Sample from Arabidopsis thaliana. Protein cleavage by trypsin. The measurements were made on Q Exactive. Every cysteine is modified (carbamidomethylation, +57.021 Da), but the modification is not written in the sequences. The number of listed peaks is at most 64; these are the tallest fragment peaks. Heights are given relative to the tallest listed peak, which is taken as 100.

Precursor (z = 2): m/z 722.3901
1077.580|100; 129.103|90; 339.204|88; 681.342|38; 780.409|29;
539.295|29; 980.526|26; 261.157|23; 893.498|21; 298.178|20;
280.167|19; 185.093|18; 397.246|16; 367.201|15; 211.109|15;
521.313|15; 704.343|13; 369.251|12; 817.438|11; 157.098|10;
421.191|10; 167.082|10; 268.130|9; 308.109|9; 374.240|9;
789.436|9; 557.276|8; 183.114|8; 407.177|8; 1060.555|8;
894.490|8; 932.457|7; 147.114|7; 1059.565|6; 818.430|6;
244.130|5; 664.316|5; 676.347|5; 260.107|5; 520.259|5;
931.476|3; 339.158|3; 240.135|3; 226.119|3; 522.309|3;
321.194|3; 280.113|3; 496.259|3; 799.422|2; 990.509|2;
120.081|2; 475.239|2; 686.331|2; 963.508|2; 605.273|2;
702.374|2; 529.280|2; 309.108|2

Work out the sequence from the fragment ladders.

The precursor ion (m/z 722.3901, charge 2+) has a neutral mass of 1442.766 Da.

y ladder, starting at 19.018 for water plus a proton, read from the C-terminus:
y1 147.114: +128.096 = K
y2 261.157: +114.043 = N
y3 374.240: +113.083 = L/I
y4 521.313: +147.073 = F
y5 681.342: +160.029 = C(+57.02)
y6 780.409: +99.067 = V
y7 893.498: +113.089 = L/I
y8 980.526: +87.028 = S
y9 1077.580: +97.054 = P
Last y ion to MH+: 366.19 = a gap, left open

b ions: N-terminus first, starting mass one proton (1.007):
b? 211.109: +210.102 = a gap, left open
b? 268.130: +57.021 = G
b? 367.201: +99.071 = V

These steps get as far as <gap 210.102>GVPSLVCFLNK, leaving the gaps open. L stands for leucine or isoleucine, which have the same mass.

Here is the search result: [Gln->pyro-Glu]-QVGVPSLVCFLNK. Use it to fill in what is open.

Gap 210.102 -> [Gln->pyro-Glu]-QV (210.100)
Peptide mass: 1442.759 Da (calculated).

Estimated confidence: secure, 99%
Peak labels: 147.11 = y1+; 261.16 = y2+; 374.24 = y3+; 521.31 = y4+; 681.34 = y5+; 780.41 = y6+; 893.50 = y7+; 980.53 = y8+; 1077.58 = y9+; 539.30 = y9++; 211.11 = b2+; 268.13 = b3+; 367.20 = b4+; 129.10 = y1-H2O+; 244.13 = y2-NH3+; 664.32 = y5-NH3+; 963.51 = y8-NH3+; 1059.57 = y9-H2O+; 1060.56 = y9-NH3+; 183.11 = a2+; 240.14 = a3+; 339.20 = a4+; 157.10 = VG internal; 167.08 = PS-H2O internal; 185.09 = PS internal; 260.11 = VC internal; 280.11 = CF-CO internal; 280.17 = PSL-H2O internal; 298.18 = PSL internal; 308.11 = CF internal; 397.25 = VPSL internal; 407.18 = VCF internal; 421.19 = CFL internal; 520.26 = LVCF internal; 557.28 = PSLVC internal; 704.34 = PSLVCF internal; 120.08 = imm F